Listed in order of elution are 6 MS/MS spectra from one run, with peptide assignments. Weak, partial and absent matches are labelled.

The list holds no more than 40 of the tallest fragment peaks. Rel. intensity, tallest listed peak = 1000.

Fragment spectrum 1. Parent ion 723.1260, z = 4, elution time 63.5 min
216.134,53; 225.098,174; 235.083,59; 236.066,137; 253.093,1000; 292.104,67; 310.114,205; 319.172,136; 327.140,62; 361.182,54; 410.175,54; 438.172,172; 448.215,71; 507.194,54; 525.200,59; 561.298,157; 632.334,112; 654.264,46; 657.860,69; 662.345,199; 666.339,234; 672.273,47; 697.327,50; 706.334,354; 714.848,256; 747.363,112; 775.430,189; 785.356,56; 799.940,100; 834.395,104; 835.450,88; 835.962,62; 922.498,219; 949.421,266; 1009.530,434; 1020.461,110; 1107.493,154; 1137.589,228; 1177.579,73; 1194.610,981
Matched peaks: {"y3": 361.18, "y5": 561.30, "y6": 632.33, "y15-H2O²⁺": 714.85, "y7": 747.36, "y8": 834.40}
Candidate: LSKPTTTSK[Carboxymethyl]EIAQVGAISANSDASIGER (confidence 15%) or LSK[Carboxymethyl]PTTTSKEIAQVGAISANSDASIGER (confidence 15%)
The site of the modification is ambiguous.

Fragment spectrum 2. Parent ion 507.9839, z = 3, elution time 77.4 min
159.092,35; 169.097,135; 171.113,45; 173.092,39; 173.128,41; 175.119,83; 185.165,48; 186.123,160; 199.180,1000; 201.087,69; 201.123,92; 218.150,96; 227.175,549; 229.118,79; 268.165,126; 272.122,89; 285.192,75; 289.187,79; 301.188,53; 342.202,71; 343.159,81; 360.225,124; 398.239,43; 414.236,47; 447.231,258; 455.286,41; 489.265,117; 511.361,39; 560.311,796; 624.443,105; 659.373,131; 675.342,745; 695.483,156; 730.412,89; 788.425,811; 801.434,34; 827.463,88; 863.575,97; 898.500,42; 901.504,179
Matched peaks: {"int(AP)": 169.10, "int(AV)": 171.11, "int(AE-CO)": 173.09, "a2": 199.18, "int(AE)": 201.09, "y2-NH3": 201.12, "y2": 218.15, "b2": 227.18, "int(PAV)": 268.17, "int(AEA)": 272.12, "int(VK[Carbamidomethyl])": 285.19, "y3": 289.19, "int(AEAA)": 343.16, "y4": 360.23, "y9²⁺": 414.24, "y5": 489.27, "b4": 511.36, "y6": 560.31, "b5": 624.44, "y7": 659.37, "b6": 695.48, "y8": 730.41, "y9": 827.46, "b8": 863.58, "y10": 898.50}
Candidate: LIVK[Carbamidomethyl]IAPAVAEAAAK (confidence 65%) or [Carbamidomethyl]-LIVKIAPAVAEAAAK (confidence 5%)
The site of the modification is ambiguous.

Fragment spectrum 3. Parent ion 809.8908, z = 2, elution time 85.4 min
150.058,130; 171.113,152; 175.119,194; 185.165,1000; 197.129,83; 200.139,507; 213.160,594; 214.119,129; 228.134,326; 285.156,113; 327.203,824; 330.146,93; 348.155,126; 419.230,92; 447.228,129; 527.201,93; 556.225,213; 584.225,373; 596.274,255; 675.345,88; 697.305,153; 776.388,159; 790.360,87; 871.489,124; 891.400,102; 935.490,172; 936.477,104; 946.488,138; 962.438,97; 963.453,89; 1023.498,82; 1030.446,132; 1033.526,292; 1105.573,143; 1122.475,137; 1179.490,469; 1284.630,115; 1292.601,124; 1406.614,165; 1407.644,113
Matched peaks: {"y1": 150.06, "int(LG)": 171.11, "a2": 185.17, "int(NL-CO)": 200.14, "b2": 213.16, "int(VN)": 214.12, "int(NL)": 228.13, "int(NLG)": 285.16, "b3": 327.20, "int(PSY-H2O)": 330.15, "int(PSY)": 348.16, "y5": 596.27, "y7": 790.36, "y8": 891.40, "y9": 962.44, "b10": 1023.50, "y10": 1122.48, "y11": 1179.49, "y13": 1406.61}
Candidate: LVNLGC[Carbamidomethyl]ATGHPSYVM (confidence 99%)
Molecular formula: C70H111N19O21S2
Monoisotopic mass: 1617.7643 Da
Precursor mass error: +1.7 ppm
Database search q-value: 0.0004
Specificity: one end was not made by the enzyme
Order taken from the database: L1-V2, G9-H10, P11-V14

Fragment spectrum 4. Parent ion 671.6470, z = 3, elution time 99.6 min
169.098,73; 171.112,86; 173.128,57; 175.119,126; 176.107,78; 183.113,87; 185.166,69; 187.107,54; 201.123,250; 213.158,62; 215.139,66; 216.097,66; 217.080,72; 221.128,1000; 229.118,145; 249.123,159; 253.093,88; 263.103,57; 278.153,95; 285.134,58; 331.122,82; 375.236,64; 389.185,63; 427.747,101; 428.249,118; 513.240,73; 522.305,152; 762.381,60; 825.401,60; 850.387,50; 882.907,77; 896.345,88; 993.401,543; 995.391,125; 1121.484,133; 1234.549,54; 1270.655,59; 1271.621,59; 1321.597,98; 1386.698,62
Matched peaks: {"int(GI)": 171.11, "int(IS-CO)": 173.13, "int(IS-H2O)": 183.11, "int(IS)": 201.12, "int(TGG)": 216.10, "int(DT)": 217.08, "a2": 221.13, "b2": 249.12, "int(FD)": 263.10, "y2": 278.15, "int(DTGG)": 331.12, "y3-H2O": 389.19, "y16²⁺": 825.40, "y17²⁺": 882.91, "y8": 896.35, "y9": 993.40, "y10": 1121.48, "y12": 1321.60}
Candidate: TFDTGGISLKPGEGMDEMK (confidence 90%)
Molecular formula: C85H137N21O31S2
Monoisotopic mass: 2011.9231 Da
Precursor mass error: -1.9 ppm
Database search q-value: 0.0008
Specificity: one end was not made by the enzyme
Order taken from the database: T1-F2, T4-I7, S8-L9, G12-E17, M18-K19

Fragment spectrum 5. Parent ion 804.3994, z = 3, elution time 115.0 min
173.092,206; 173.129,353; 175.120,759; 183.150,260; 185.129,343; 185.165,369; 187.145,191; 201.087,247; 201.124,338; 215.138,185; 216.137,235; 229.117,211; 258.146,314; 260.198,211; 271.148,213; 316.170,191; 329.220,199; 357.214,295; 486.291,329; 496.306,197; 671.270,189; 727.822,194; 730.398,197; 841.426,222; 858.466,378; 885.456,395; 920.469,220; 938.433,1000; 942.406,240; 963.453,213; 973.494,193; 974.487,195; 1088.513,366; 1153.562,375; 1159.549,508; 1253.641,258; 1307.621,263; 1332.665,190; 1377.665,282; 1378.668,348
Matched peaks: {"y1": 175.12, "b2": 185.13, "b3": 316.17, "y4": 496.31, "y6": 730.40, "y7-NH3": 841.43, "y7": 858.47, "y8": 973.49, "y9": 1088.51, "y10": 1159.55, "y12": 1377.67, "y12 isotope": 1378.67}
Candidate: LAMFLQSSGVAFADN[Deamidated]QYAHAIR (confidence 90%)
Molecular formula: C108H163N29O32S
Monoisotopic mass: 2410.1740 Da
Precursor mass error: +1.0 ppm
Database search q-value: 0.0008
Order taken from the database: L1-A2, F4-V10, A11-F12, Y17-A18, H19-I21

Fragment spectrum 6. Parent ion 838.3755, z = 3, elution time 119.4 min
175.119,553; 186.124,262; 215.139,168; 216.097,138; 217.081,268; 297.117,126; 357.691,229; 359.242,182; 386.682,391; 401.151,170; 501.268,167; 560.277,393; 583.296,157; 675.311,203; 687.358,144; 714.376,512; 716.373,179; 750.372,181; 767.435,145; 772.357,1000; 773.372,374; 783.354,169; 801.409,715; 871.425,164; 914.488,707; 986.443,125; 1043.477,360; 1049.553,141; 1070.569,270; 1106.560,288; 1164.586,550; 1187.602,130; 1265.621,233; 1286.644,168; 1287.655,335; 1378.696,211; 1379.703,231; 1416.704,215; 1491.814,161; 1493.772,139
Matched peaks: {"y1": 175.12, "b3-H2O": 297.12, "y7²⁺": 386.68, "y5": 560.28, "y6": 675.31, "y7": 772.36, "y8": 871.43, "y9": 986.44, "y10": 1043.48}
Candidate: EGQTPAFSGFMMSVGDVPN[Deamidated]AEGQR (confidence 90%)
Molecular formula: C106H161N29O38S2
Monoisotopic mass: 2512.0999 Da
Precursor mass error: +1.9 ppm
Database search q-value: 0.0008
Order taken from the database: E1-V14, A20-Q23

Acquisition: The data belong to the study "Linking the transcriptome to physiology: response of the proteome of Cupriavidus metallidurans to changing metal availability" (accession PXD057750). Biological source: Cupriavidus metallidurans CH34. Sample details: medium: Tris-buffered mineral salt medium with sodium gluconate. Proteolysis was carried out with trypsin. Fragmentation: HCD; instrument: Orbitrap Exploris 480.